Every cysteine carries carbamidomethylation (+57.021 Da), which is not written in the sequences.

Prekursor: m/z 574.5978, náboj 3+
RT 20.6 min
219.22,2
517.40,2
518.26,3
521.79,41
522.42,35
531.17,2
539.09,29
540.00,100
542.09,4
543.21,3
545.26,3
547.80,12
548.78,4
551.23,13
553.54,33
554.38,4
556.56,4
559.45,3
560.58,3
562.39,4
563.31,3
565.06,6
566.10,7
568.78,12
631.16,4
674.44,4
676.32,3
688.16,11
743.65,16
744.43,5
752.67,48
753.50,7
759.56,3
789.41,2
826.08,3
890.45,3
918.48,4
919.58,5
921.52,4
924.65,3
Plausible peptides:
1. AM(+15.99)ENAQHSYDVIAEK - almost certain
PTMs: oxidation on M2
Mass error: -0.6 ppm
Matched intensity: 33%
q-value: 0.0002
Source protein: Flavin-dependent thymidylate synthase (thyX, A0ABT5UPC4)
Order not fixed by the main ion series: E3-Q6, S8-Y9, V11-K15
Annotation:
219.22,2 [b2]
517.40,2 [?]
518.26,3 [?]
521.79,41 [?]
522.42,35 [y9-18^2+]
531.17,2 [y9^2+]
539.09,29 [?]
540.00,100 [?]
542.09,4 [?]
543.21,3 [?]
545.26,3 [?]
547.80,12 [?]
548.78,4 [?]
551.23,13 [y14^3+]
553.54,33 [?]
554.38,4 [?]
556.56,4 [?]
559.45,3 [y5]
560.58,3 [?]
562.39,4 [?]
563.31,3 [?]
565.06,6 [?]
566.10,7 [?]
568.78,12 [p-18^3+]
631.16,4 [?]
674.44,4 [y6]
676.32,3 [?]
688.16,11 [y12^2+ or b12^2+]
743.65,16 [y13-18^2+]
744.43,5 [?]
752.67,48 [y13^2+]
753.50,7 [?]
759.56,3 [?]
789.41,2 [?]
826.08,3 [y14^2+]
890.45,3 [?]
918.48,4 [?]
919.58,5 [?]
921.52,4 [?]
924.65,3 [y8]

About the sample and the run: Derived from Eubacterium limosum. Recorded for this sample: strain: ATCC 8486; material: cells; medium: defined medium with 50 mM proline betaine; treatment: growth substrate proline betaine. The protease here was trypsin. Run on Orbitrap Fusion. Expect fragment mass errors of up to 0.5 m/z.